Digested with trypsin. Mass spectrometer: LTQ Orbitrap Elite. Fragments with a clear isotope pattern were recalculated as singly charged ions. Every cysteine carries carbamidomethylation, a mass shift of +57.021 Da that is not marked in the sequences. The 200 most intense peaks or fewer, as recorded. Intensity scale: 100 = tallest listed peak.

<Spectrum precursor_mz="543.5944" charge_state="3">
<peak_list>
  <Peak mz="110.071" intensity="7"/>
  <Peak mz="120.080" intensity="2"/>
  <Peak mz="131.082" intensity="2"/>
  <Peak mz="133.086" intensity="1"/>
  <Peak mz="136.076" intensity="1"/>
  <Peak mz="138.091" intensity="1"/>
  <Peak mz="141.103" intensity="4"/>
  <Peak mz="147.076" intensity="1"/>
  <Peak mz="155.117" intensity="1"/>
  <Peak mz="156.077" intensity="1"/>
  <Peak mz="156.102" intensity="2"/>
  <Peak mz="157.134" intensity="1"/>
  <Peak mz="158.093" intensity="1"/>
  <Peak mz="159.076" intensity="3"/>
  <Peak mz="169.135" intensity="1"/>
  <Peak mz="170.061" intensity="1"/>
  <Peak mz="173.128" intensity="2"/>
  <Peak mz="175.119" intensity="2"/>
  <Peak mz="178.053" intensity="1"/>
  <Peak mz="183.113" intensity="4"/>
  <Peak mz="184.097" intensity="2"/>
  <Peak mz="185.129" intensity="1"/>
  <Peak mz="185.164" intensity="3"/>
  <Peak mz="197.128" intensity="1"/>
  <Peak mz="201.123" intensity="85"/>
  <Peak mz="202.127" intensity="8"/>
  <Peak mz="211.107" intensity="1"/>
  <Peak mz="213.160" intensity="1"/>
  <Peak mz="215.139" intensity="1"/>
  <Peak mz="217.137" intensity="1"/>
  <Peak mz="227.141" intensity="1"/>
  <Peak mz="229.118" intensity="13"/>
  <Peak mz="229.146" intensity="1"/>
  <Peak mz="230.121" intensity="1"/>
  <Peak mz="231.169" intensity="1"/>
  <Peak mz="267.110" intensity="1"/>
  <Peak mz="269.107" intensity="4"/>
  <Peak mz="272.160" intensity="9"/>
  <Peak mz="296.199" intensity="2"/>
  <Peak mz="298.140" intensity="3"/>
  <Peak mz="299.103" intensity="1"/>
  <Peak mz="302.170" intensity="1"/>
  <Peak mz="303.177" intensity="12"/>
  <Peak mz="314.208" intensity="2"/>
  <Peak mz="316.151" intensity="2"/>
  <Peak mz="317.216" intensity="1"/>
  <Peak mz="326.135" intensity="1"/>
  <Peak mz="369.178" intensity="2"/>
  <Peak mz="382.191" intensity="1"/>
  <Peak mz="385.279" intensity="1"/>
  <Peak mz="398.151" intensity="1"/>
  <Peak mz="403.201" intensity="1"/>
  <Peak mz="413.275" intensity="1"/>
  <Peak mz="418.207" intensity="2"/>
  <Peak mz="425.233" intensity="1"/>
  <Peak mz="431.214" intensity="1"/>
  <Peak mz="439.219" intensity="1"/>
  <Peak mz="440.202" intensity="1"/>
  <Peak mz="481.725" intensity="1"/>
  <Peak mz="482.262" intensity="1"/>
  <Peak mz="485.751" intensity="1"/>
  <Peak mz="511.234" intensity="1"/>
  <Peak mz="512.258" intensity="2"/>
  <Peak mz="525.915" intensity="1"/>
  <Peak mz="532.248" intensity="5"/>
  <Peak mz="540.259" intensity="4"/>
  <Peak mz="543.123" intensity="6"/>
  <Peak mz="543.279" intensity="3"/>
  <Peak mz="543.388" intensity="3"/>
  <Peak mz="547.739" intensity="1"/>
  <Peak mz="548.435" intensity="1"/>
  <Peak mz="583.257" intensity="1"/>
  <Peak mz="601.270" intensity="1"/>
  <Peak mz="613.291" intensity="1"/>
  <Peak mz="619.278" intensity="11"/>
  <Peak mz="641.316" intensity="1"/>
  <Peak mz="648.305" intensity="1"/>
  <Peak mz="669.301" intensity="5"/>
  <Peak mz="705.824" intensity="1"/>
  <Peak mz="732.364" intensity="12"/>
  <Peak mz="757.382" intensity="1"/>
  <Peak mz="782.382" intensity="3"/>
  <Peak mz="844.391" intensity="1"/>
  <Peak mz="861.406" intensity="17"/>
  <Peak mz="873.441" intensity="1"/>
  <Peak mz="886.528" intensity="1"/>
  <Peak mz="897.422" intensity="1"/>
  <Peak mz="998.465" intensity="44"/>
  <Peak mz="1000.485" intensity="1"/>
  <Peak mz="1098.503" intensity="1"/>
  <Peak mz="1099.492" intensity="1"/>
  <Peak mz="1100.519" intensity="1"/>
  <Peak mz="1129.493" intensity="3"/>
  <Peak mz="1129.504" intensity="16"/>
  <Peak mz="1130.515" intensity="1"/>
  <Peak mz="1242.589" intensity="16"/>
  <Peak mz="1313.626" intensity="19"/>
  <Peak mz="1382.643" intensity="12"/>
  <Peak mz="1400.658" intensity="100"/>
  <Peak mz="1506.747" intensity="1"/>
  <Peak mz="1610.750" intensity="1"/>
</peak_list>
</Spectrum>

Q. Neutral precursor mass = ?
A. Neutral mass: 1627.761 Da; formula: (m/z − 1.00728) × 3.

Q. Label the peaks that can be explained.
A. 175.119 y1 +R, 303.177 y3 +GA, 418.207 y4 +D, 532.248 y5 +N, 619.278 y6 +S, 732.364 y7 +L, 861.406 y8 +E, 998.465 y9 +H, 1129.504 y10 +M, 1242.589 y11 +L, 1313.626 y12 +A, 1400.658 y13 +S, 757.382 y14++ +L, 229.118 b2 +DL, 316.151 b3 +S, 158.093 y1-NH3, 601.270 y6-H2O, 1382.643 y13-H2O, 211.107 b2-H2O, 298.140 b3-H2O, 369.178 b4-H2O, 482.262 b5-H2O, 440.202 b8-H2O++, 540.259 b10-H2O++, 201.123 a2, 131.082 internal SA-CO, 157.134 internal AL-CO, 159.076 internal SA, 185.129 internal AL, 267.110 internal HE, 269.107 internal MH, 272.160 internal LSA, 382.191 internal LMH, 398.151 internal MHE, 403.201 internal SALM, 511.234 internal LMHE, 110.071 immonium H, 202.127 a2 iso1, 230.121 b2 iso1, 1130.515 y10 iso1

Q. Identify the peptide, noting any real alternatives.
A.
1. DLSALMHELSNDGAR (confidence 99%)

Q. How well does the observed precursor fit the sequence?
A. Expected m/z 543.5947; deviation -0.6 ppm.

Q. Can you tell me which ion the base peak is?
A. Peak m/z 1400.658 -> y13: the last 13 residues (SALMHELSNDGAR), charge 1+.